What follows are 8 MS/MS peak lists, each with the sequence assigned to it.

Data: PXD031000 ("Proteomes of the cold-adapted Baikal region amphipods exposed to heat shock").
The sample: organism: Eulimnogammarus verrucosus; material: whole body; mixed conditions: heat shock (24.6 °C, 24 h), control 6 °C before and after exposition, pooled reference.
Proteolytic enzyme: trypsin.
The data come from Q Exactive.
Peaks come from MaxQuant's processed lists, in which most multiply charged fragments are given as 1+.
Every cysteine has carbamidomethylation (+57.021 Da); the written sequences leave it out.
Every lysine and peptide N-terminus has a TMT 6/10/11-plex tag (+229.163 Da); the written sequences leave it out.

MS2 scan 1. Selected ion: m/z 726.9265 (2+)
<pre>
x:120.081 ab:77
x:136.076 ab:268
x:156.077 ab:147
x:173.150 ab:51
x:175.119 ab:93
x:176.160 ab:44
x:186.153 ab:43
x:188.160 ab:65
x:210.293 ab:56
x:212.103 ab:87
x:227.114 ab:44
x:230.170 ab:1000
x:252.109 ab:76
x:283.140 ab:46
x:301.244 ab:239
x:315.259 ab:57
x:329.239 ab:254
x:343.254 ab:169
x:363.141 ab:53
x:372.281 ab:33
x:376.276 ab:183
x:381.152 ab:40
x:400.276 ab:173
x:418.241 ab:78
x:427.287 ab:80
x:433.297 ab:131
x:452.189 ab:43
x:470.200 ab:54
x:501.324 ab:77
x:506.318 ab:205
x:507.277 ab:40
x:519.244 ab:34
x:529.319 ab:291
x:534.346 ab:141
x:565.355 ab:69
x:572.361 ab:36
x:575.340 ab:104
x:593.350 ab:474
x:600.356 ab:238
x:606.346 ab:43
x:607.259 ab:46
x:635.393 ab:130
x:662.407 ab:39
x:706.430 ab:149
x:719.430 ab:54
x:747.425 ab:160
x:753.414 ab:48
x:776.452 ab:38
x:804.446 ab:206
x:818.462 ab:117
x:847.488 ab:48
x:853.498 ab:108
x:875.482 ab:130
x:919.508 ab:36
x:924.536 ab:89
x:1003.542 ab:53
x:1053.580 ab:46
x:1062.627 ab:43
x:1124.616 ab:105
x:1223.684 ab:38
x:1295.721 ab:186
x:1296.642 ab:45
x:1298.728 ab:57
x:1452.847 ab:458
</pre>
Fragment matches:
376.276: y1 +K
433.297: y2 +G
706.430: y5 +VSS
853.498: y6 +F
924.536: y7 +A
1053.580: y8 +E
1124.616: y9 +A
329.239: b1 +V
400.276: b2 +A
529.319: b3 +E
600.356: b4 +A
747.425: b5 +F
301.244: a1
372.281: a2
501.324: a3
572.361: a4
719.430: a5
1452.847: precursor
120.081: immonium F
230.170: whole tag
Top candidate: VAEAFVSSGK
Certainty: 0.99

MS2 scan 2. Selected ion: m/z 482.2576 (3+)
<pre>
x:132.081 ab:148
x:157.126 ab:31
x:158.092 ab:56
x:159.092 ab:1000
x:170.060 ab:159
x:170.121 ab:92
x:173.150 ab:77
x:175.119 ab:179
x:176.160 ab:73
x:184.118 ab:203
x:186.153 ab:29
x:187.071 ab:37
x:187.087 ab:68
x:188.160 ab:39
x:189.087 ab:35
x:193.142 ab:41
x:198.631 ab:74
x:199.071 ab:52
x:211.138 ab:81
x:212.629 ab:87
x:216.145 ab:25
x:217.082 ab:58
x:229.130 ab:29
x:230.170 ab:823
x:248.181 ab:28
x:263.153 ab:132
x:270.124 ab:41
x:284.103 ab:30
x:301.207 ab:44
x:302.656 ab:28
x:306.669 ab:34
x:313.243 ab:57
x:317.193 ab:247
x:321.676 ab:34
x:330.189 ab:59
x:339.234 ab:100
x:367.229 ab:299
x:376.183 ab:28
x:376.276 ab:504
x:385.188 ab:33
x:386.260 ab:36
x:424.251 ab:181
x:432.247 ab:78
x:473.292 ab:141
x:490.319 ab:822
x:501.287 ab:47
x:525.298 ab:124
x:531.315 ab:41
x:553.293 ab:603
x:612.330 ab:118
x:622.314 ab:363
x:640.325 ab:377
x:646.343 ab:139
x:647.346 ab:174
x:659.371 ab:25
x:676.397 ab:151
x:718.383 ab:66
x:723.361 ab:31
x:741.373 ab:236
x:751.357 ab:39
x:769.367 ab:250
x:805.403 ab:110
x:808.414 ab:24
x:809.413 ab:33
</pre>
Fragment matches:
376.276: y1 +K
490.319: y2 +N
676.397: y3 +W
367.229: b1 +H
184.118: b1^2
424.251: b2 +G
212.629: b2^2
553.293: b3 +E
640.325: b4 +S
769.367: b5 +E
385.188: b5^2
473.292: y2-NH3
659.371: y3-NH3
330.189: y3-NH3^2
622.314: b4-H2O
751.357: b5-H2O
376.183: b5-H2O^2
339.234: a1
525.298: a3
612.330: a4
741.373: a5
187.071: int GE
189.087: int ES-CO
199.071: int ES-H2O
217.082: int ES
159.092: immonium W
230.170: whole tag
Top candidate: HGESEWNK
Certainty: 0.99

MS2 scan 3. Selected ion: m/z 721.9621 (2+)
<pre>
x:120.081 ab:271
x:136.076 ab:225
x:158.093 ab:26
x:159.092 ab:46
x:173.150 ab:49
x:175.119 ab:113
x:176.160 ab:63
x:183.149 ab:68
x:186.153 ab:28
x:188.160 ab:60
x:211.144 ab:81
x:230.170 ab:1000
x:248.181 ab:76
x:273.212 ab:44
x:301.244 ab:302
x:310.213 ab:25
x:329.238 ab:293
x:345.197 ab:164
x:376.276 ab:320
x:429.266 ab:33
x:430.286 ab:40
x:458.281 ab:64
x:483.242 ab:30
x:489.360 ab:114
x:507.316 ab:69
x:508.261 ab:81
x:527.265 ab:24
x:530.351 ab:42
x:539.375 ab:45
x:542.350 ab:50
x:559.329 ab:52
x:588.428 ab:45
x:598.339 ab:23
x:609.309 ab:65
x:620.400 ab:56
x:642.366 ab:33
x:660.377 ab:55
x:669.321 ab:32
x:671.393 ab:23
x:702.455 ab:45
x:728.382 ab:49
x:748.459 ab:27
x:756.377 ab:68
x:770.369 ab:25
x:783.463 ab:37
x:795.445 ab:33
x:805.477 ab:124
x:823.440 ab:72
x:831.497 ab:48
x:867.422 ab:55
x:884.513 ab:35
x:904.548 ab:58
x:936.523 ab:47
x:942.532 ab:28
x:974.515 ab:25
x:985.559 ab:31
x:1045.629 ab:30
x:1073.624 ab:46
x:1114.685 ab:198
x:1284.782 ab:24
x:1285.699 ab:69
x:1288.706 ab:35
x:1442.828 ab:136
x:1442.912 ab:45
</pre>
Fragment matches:
376.276: y1 +K
489.360: y2 +L
588.428: y3 +V
748.459: y4 +C
805.477: y5 +G
904.548: y6 +V
1114.685: y8 +PL
329.238: b1 +V
539.375: b3 +PL
301.244: a1
1442.912: precursor
310.213: int PLV
527.265: int PLVGC
230.170: whole tag
Top candidate: VPLVGCVLK
Certainty: 0.99

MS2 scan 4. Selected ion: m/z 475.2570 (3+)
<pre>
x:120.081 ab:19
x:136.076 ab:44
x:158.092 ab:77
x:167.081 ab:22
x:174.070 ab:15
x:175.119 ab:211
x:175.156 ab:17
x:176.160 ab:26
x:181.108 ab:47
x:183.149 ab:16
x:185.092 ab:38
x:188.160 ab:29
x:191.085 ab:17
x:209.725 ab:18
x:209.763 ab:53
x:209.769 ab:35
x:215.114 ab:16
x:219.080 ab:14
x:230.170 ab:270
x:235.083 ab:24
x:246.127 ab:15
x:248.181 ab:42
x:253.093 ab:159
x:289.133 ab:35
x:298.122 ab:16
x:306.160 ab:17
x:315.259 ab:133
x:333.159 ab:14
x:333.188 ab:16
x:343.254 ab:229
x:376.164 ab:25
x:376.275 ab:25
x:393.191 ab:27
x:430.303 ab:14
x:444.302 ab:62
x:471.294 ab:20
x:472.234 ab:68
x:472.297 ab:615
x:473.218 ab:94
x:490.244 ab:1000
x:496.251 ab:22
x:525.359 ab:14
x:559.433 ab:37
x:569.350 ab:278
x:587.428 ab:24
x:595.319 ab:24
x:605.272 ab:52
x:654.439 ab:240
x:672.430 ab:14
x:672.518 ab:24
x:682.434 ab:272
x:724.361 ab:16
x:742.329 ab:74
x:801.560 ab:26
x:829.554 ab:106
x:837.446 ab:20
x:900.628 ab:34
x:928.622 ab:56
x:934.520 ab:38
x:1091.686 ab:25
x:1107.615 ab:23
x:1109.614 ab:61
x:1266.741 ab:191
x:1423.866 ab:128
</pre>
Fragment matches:
175.119: y1 +R
306.160: y2 +M
393.191: y3 +S
490.244: y4 +P
605.272: y5 +D
742.329: y6 +H
343.254: b1 +I
472.297: b2 +E
569.350: b3 +P
682.434: b4 +I
934.520: b6 +HD
158.092: y1-NH3
289.133: y2-NH3
376.164: y3-NH3
472.234: y4-H2O
473.218: y4-NH3
315.259: a1
444.302: a2
654.439: a4
167.081: int PS-H2O
185.092: int PS
191.085: int SM-CO
219.080: int SM
253.093: int HD
230.170: whole tag
Top candidate: IEPIHDPSMR
Certainty: 0.99

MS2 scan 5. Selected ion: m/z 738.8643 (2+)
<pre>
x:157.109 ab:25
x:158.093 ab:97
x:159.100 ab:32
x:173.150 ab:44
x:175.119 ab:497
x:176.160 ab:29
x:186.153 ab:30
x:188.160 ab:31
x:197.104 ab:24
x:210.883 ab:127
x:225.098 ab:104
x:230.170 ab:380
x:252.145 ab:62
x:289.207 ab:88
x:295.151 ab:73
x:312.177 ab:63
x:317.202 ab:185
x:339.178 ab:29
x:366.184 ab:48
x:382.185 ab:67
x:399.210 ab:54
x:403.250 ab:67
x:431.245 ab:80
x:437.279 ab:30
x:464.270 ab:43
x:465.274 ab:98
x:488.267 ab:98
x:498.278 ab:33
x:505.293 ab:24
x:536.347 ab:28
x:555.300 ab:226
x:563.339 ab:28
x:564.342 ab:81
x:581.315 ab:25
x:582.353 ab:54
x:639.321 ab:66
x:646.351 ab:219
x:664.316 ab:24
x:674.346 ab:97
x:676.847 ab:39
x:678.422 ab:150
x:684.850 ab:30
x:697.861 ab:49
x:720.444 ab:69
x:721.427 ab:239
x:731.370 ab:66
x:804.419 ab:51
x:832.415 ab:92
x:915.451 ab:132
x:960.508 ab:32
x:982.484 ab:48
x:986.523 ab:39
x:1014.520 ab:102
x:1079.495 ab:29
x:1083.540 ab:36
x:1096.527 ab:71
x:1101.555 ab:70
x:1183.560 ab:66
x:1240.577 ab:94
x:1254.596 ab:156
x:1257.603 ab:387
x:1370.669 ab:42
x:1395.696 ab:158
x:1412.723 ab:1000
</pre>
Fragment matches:
175.119: y1 +R
312.177: y2 +H
399.210: y3 +S
498.278: y4 +V
317.202: b1 +S
431.245: b2 +N
488.267: b3 +G
674.346: b4 +W
731.370: b5 +G
832.415: b6 +T
157.109: y1-H2O
158.093: y1-NH3
295.151: y2-NH3
382.185: y3-NH3
581.315: y5-CH4SO
982.484: y9-CH4SO
1096.527: y10-CH4SO
915.451: b7-CH4SO
1014.520: b8-CH4SO
1101.555: b9-CH4SO
289.207: a1
403.250: a2
646.351: a4
804.419: a6
230.170: whole tag
Top candidate: SNGWGTM(ox)VSHR
Certainty: 0.99

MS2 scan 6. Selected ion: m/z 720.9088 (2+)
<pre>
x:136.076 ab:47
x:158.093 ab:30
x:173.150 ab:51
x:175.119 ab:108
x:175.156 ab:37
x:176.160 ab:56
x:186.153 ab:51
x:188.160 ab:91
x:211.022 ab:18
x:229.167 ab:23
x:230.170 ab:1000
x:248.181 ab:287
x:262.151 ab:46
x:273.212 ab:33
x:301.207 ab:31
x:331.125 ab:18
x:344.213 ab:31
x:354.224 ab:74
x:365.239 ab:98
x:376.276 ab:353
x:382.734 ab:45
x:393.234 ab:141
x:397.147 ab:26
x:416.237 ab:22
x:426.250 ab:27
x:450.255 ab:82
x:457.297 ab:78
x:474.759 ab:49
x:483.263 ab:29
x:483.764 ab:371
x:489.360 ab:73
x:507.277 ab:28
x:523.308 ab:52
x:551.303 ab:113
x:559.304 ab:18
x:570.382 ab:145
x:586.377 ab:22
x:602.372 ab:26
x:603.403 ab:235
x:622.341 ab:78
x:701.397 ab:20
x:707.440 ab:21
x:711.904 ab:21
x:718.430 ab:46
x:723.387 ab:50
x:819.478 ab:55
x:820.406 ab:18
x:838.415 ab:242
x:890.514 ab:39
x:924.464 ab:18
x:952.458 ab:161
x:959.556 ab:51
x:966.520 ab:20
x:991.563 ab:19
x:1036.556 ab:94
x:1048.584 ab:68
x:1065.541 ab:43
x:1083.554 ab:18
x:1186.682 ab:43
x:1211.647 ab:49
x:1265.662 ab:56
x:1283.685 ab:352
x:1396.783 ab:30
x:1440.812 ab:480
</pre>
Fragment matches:
376.276: y1 +K
489.360: y2 +I
603.403: y3 +N
718.430: y4 +D
819.478: y5 +T
890.514: y6 +A
991.563: y7 +T
1048.584: y8 +G
393.234: b1 +Y
450.255: b2 +G
551.303: b3 +T
622.341: b4 +A
723.387: b5 +T
838.415: b6 +D
952.458: b7 +N
1065.541: b8 +I
586.377: y3-NH3
701.397: y4-NH3
820.406: b6-H2O
365.239: a1
523.308: a3
924.464: a7
711.904: precursor-H2O^2
1440.812: precursor
331.125: int TDN
136.076: immonium Y
230.170: whole tag
Top candidate: YGTATDNIK
Certainty: 0.99

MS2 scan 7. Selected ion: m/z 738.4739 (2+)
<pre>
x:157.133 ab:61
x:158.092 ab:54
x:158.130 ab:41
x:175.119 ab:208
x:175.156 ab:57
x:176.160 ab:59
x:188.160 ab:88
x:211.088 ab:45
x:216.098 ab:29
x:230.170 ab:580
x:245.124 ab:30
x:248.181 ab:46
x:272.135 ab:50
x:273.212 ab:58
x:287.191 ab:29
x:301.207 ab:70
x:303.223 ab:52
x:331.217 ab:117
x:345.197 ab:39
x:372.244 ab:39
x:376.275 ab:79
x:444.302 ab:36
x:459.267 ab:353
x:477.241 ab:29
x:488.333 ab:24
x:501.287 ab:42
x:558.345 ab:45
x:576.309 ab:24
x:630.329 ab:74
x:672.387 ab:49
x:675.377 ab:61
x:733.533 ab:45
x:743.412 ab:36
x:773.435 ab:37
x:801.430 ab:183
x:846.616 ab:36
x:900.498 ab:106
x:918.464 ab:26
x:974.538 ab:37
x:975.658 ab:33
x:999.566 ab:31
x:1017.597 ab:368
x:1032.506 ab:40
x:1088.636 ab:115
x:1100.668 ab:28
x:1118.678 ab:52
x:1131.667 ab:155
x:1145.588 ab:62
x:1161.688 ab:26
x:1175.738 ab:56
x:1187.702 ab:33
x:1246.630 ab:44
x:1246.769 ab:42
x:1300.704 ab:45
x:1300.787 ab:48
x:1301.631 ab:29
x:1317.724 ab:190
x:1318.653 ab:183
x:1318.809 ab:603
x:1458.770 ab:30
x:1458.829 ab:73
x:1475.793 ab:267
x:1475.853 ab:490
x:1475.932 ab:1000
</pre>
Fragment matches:
376.275: y1 +K
733.533: y2 +K
846.616: y3 +L
975.658: y4 +E
488.333: y4^2
1175.738: y6 +AE
301.207: b1 +A
372.244: b2 +A
501.287: b3 +E
630.329: b4 +E
743.412: b5 +L
1100.668: b6 +K
273.212: a1
1475.932: precursor
230.170: whole tag
Top candidate: AAEELKK
Certainty: 0.90

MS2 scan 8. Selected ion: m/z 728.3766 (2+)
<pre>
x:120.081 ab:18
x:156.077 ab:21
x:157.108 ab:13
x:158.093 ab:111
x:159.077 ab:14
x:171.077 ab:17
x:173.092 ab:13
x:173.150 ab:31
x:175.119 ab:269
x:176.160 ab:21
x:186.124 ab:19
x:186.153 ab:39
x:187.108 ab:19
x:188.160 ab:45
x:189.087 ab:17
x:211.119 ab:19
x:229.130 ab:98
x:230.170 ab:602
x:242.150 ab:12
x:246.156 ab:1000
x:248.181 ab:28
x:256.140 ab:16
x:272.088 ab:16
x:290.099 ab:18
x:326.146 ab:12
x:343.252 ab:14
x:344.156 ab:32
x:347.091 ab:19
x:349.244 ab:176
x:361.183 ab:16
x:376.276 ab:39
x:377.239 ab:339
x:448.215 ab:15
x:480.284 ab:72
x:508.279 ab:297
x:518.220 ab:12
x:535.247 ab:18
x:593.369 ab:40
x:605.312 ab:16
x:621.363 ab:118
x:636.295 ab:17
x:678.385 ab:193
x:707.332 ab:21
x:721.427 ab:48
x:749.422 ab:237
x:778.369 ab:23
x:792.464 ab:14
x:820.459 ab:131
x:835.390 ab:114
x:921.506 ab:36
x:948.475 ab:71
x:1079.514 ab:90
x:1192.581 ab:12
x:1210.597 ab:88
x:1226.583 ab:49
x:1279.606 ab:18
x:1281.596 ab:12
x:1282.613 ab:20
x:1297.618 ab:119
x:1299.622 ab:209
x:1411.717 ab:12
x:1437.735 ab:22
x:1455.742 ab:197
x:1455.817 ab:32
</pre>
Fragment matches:
175.119: y1 +R
246.156: y2 +A
361.183: y3 +D
448.215: y4 +S
535.247: y5 +S
636.295: y6 +T
707.332: y7 +A
778.369: y8 +A
835.390: y9 +G
948.475: y10 +L
1079.514: y11 +M
377.239: b1 +F
508.279: b2 +M
621.363: b3 +L
678.385: b4 +G
749.422: b5 +A
820.459: b6 +A
921.506: b7 +T
1210.597: b10 +SSD
157.108: y1-H2O
158.093: y1-NH3
229.130: y2-NH3
344.156: y3-NH3
518.220: y5-NH3
1192.581: b10-H2O
349.244: a1
480.284: a2
593.369: a3
721.427: a5
792.464: a6
1455.742: precursor
171.077: int TS-H2O
173.092: int AT
189.087: int TS
242.150: int LGA
272.088: int SSD-H2O
290.099: int SSD
120.081: immonium F
230.170: whole tag
Top candidate: FMLGAATSSDAR
Certainty: 0.99